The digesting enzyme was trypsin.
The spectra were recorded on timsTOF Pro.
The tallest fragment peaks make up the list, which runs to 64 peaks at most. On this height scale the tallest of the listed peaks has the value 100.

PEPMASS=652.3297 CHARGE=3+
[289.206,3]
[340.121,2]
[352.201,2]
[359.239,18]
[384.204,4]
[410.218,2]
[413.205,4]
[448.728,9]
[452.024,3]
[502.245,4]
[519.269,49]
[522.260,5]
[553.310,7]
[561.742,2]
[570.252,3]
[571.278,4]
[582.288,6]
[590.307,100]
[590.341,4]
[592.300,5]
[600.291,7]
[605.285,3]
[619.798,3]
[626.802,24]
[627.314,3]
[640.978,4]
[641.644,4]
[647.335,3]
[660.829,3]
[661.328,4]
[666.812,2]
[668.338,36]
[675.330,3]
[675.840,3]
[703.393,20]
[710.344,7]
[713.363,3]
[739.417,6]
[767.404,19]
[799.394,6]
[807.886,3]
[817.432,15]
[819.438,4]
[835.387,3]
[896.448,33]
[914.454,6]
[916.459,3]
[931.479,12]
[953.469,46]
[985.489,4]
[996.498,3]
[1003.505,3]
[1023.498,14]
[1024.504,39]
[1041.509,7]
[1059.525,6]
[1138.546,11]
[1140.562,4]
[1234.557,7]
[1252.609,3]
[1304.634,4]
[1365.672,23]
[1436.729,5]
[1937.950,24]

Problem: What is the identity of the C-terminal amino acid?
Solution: Arginine, written R.

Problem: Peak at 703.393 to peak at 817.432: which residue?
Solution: The distance between the peaks is 114.039, which fits the residue mass of asparagine (N), 114.043.

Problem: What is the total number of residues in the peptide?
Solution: 18 residues.

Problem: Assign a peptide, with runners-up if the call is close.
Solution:
#1 LARPDDVEGANNLAC(+57.02)ALR (secure)

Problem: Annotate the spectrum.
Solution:
352.201  y6++
359.239  y3
384.204  b7++
448.728  b8++
502.245  y4-NH3
519.269  y4
553.310  b5
590.307  y5
626.802  b12++
668.338  b6
703.393  y6
710.344  b14-NH3++
767.404  b7
807.886  y15++
817.432  y7
896.448  b8
914.454  y8-NH3
931.479  y8
953.469  b9
985.489  y9-NH3
1024.504  b10
1059.525  y10
1138.546  b11
1252.609  b12
1365.672  b13
1436.729  b14

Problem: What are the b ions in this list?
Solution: b5, b6, b7, b8, b9, b10, b11, b12, b13 and b14.

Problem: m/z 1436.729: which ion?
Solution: m/z 1436.729, ion b14, the first 14 residues (LARPDDVEGANNLA), charge 1+.

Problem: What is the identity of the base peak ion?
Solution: At m/z 590.307: y5, corresponding to the last 5 residues (ACALR), charge 1+.